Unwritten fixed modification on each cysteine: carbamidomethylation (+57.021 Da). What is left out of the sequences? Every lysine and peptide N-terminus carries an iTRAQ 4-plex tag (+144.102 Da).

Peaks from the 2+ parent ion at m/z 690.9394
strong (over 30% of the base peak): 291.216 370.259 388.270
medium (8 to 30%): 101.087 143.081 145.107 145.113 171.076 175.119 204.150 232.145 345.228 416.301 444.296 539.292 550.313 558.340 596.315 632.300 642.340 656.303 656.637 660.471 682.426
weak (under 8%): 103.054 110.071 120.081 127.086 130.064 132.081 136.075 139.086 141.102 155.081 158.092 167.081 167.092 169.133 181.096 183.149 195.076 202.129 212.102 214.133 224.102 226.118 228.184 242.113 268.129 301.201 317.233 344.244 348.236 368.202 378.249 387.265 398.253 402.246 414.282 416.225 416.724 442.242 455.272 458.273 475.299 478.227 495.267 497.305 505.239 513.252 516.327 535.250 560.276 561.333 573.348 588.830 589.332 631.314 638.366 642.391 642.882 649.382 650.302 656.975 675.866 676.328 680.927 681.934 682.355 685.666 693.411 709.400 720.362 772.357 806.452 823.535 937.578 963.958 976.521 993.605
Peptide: SIVNYKPK (90%)
Chemical formula: C56[13C]9H109N14[15N]3O15 | Theoretical neutral mass: 1379.8502 Da | Intensity explained: 41% | Bonds covered: 7 of 7 | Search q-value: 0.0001 | Taxon: Homo sapiens | Observed mass: 1379.864 Da
Identified fragments: y1+ 291.216, y2+ 388.270, y3+ 660.471, y4+ 823.535, y5+ 937.578, b1+ 232.145, b2+ 345.228, b3+ 444.296, b4+ 558.340, b6+ 993.605, b6++ 497.305, y2-H2O+ 370.259, a1+ 204.150, a2+ 317.233, a3+ 416.301, parent-H2O++ 681.934, parent-NH3++ 682.426, NYK internal 550.313, VNYK internal 649.382, immonium Y 136.075

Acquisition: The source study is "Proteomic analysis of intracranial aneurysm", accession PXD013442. Material from Homo sapiens was analysed. Sample conditions: material: brain vessel tissue; groups in itraq mix: control and three intracranial aneurysm subgroups (pooled). The digesting enzyme was trypsin. The instrument was LTQ Orbitrap, and the fragmentation method was HCD.